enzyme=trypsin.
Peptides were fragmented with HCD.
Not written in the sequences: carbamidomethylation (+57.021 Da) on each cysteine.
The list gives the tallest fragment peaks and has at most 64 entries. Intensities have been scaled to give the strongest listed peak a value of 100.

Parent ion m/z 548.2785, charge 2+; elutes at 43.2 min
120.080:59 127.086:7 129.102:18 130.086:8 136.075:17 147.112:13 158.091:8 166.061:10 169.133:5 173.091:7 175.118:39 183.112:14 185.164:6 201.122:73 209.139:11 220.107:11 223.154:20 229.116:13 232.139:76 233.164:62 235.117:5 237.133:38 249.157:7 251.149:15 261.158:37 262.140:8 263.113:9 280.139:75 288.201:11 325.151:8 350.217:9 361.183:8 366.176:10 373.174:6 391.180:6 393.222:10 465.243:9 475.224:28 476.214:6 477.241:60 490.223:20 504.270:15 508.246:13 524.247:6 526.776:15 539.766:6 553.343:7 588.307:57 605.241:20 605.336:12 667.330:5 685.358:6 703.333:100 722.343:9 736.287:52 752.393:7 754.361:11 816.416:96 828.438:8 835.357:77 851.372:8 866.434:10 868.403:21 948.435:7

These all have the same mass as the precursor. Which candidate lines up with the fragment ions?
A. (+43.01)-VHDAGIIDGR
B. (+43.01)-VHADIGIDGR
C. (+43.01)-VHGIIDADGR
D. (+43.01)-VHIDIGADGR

Option D: (+43.01)-VHIDIGADGR. The number of matched b and y ions is 5 for A, 5 for B, 5 for C and 10 for D.

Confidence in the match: secure, 99%
Identified fragments: 703.33 (y7) | 816.42 (y8) | 232.14 (y2) | 280.14 (b2) | 477.24 (y9²⁺) | 588.31 (y6) | 175.12 (y1) | 475.22 (y5) | 508.25 (b4) | 393.22 (b3) | 366.18 (internal HID) | 158.09 (y1-NH3) | 539.77 (precursor-NH3²⁺)
Probable co-eluting peptide: DLNSYLEDK (2+, m/z 548.76): 147.11 (y1) | 229.12 (b2) | 262.14 (y2) | 391.18 (y3) | 667.33 (y5) | 754.36 (y6) | 868.40 (y7)